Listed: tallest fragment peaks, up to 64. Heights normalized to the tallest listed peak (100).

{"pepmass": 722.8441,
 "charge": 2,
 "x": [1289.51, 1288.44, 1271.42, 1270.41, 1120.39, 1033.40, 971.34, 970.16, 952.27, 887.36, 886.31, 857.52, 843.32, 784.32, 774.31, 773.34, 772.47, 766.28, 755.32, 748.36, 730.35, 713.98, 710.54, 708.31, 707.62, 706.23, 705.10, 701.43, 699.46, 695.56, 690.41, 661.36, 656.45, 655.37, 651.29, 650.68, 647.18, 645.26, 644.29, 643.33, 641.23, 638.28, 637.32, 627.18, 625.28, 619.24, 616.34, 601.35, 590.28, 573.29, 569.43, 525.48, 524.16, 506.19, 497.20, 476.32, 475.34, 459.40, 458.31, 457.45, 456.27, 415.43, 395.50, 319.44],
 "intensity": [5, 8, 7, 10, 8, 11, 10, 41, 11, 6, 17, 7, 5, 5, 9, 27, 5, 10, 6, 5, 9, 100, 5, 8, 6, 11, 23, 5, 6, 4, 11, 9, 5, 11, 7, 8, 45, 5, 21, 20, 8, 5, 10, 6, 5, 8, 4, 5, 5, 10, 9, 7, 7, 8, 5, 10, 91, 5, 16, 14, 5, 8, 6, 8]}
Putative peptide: GSYSFIEADGSRR - 0.99
Calculated monoisotopic mass: 1443.6743 Da
Explained intensity: 49%
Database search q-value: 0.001
Source protein: Cuticle protein (BEMITA_LOCUS4222, A0A9P0EYW4)
Residues: 162-174
Organism: Bemisia tabaci
Precursor neutral mass: 1443.674 Da
Order taken from the database: G1-Y3, S4-I6, G10-R13
Fragment ions:
precursor-18^2 713.98
y4 475.34
y7-17 773.34
y6-17 644.29
y6-18 643.33
y4-17 458.31
b6 655.37
y4 iso1 476.32
b7-18 766.28
b6-18 637.32
y5-17 573.29
y6 661.36
y10^2 569.43
y7-17 iso1 774.31
b5-18 524.16
y7-18 772.47
b6 iso1 656.45
y6-17 iso1 645.26
b7 784.32
y5 590.28
y4-17 iso1 459.40
b6-18 iso1 638.28

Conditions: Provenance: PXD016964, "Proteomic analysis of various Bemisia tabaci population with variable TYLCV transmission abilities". This sample is of Bemisia tabaci origin. Experimental condition: material: whole adult insects; medium: cotton seedlings. Proteolysis was carried out with trypsin. The spectra were recorded on LTQ Orbitrap Velos. MS2 resolution: low (0.5 m/z tolerance).